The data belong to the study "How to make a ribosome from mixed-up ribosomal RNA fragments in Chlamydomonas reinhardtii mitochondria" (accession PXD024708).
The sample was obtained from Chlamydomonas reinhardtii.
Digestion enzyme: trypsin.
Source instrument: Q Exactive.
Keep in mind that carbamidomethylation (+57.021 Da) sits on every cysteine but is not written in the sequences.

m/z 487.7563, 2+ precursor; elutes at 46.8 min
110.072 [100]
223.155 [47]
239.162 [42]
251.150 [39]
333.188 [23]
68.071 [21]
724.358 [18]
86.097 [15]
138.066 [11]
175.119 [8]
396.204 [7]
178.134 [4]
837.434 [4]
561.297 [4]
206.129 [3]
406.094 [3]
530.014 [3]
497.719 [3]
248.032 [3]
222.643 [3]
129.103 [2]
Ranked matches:
  HLYLDGTR (99%)
Modified residues: none; Calculated monoisotopic mass: 973.4981 Da; Protein: Uncharacterized protein (CHLRE_10g461650v5, A0A2K3DBX4); Measured neutral mass: 973.498 Da
Peak annotations:
110.072 [100] "immonium H"
223.155 [47] "a2"
239.162 [42] "n/a"
251.150 [39] "b2"
333.188 [23] "y3"
68.071 [21] "n/a"
724.358 [18] "y6"
86.097 [15] "immonium L/I"
138.066 [11] "n/a"
175.119 [8] "y1"
396.204 [7] "b3-H2O"
178.134 [4] "n/a"
837.434 [4] "y7"
561.297 [4] "y5"
206.129 [3] "n/a"
406.094 [3] "n/a"
530.014 [3] "n/a"
497.719 [3] "n/a"
248.032 [3] "n/a"
222.643 [3] "n/a"
129.103 [2] "n/a"